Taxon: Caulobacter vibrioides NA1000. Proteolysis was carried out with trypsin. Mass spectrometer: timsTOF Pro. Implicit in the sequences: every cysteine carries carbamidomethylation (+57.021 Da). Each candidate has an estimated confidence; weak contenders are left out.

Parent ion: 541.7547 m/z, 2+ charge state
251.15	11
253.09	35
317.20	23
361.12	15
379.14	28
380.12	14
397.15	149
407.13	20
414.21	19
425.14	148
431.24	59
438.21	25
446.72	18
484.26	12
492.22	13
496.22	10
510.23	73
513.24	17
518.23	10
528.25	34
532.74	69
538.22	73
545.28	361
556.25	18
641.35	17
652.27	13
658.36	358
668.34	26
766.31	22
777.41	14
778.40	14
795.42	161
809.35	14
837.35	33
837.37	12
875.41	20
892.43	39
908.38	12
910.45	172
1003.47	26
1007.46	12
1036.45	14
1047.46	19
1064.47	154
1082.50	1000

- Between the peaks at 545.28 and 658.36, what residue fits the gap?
  The peaks are 113.08 apart, matching leucine or isoleucine (L/I) with residue mass 113.08.

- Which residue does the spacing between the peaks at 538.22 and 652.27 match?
  The gap comes to 114.05. The residue that fits is asparagine (N), residue mass 114.04.

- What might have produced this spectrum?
  GDDHLNNAAR (prob. 99%)

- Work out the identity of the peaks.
  251.15 -> int HL, 253.09 -> int DH, 317.20 -> y3, 397.15 -> a4, 407.13 -> b4-H2O, 414.21 -> y4-NH3, 425.14 -> b4, 431.24 -> y4, 446.72 -> y8-H2O(2+), 510.23 -> a5, 513.24 -> y9(2+), 528.25 -> y5-NH3, 532.74 -> precursor-H2O(2+), 538.22 -> b5, 545.28 -> y5, 652.27 -> b6, 658.36 -> y6, 766.31 -> b7, 795.42 -> y7, 809.35 -> a8, 837.35 -> b8, 892.43 -> y8-H2O, 908.38 -> b9, 910.45 -> y8, 1007.46 -> y9-H2O, 1082.50 -> precursor

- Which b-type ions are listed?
  b4, b5, b6, b7, b8 and b9.

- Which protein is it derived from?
  Glutamate--tRNA ligase (gltX, Q9A721), residues 203 to 212.

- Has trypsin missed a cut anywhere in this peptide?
  Missed sites: 0.